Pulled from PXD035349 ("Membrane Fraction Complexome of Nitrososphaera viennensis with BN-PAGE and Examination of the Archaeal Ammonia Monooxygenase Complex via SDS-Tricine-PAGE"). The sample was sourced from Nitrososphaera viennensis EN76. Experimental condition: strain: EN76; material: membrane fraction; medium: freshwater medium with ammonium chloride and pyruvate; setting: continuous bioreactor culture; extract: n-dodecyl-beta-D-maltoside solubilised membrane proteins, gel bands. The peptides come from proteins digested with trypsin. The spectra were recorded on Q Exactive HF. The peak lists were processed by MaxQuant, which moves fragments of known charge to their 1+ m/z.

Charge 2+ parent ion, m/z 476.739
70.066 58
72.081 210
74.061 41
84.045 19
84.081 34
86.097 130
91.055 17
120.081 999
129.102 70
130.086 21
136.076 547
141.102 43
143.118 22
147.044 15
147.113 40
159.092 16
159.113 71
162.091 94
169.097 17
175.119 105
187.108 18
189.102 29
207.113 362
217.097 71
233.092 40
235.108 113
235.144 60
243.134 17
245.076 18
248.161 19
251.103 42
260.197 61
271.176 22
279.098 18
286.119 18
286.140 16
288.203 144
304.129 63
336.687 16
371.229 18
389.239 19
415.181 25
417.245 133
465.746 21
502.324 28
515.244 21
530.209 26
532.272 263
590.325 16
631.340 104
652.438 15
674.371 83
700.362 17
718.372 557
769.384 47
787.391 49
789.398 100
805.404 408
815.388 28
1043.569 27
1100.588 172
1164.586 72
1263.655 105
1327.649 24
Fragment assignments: 72.081 imm(V); 84.045 imm(E-H2O); 86.097 imm(L/I); 120.081 imm(F); 159.113 SV-CO internal; 169.097 SV-H2O internal; 175.119 y1; 187.108 SV internal; 207.113 a2; 217.097 b2-H2O; 235.108 b2; 243.134 EL internal; 245.076 DE internal; 271.176 y2-NH3; 288.203 y2; 304.129 b3-H2O; 417.245 y3; 515.244 y4-NH3; 532.272 y4; 631.340 y5; 700.362 y6-H2O; 718.372 y6; 787.391 y7-H2O; 805.404 y7
Candidates, best first:
1. FSSVDELR	confident, 99%
PTMs: none
Molecular formula: C41H65N11O15
Calculated mass: 951.4662 Da
Explained intensity: 64%
Backbone bonds with an ion: 7 of 7
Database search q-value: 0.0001
Precursor neutral mass: 951.463 Da
Order not shown by the fragments: none